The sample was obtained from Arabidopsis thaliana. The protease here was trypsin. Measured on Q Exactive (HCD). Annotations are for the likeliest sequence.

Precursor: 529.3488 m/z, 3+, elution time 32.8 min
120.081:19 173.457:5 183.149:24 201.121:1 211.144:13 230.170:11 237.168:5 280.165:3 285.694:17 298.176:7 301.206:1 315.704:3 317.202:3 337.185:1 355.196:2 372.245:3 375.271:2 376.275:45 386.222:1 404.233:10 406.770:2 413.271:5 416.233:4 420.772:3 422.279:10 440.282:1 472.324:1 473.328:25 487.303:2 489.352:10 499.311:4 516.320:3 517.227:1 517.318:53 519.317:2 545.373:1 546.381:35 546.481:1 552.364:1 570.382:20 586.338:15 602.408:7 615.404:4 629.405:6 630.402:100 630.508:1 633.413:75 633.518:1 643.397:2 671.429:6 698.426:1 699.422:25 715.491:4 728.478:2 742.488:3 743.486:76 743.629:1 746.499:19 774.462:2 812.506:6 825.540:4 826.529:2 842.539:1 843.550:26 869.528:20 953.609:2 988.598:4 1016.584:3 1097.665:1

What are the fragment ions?
376.275 = y1 +K[TMT6plex], 546.381 = y3 +GL, 633.413 = y4 +S, 746.499 = y5 +L, 843.550 = y6 +P, 422.279 = y6²⁺, 317.202 = b1 +[TMT6plex]-S, 404.233 = b2 +S, 517.318 = b3 +I, 630.402 = b4 +I, 743.486 = b5 +L, 615.404 = y4-H2O, 825.540 = y6-H2O, 826.529 = y6-NH3, 413.271 = y6-H2O²⁺, 386.222 = b2-H2O, 499.311 = b3-H2O, 602.408 = a4, 715.491 = a5, 183.149 = internal-LP-CO, 211.144 = internal-LP, 280.165 = internal-PLS-H2O, 298.176 = internal-PLS, 355.196 = internal-PLSG, 230.170 = intact tag

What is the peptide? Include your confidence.
[TMT6plex]-SSIILPLSGLK[TMT6plex]
Estimated confidence: confident
Likely interfering peptide: [TMT6plex]-ADLGLLGFPPK[TMT6plex] (3+), giving 416.233 = b2, 473.328 = y2, 570.382 = y3, 586.338 = b4, 699.422 = b5, 812.506 = b6, 869.528 = b7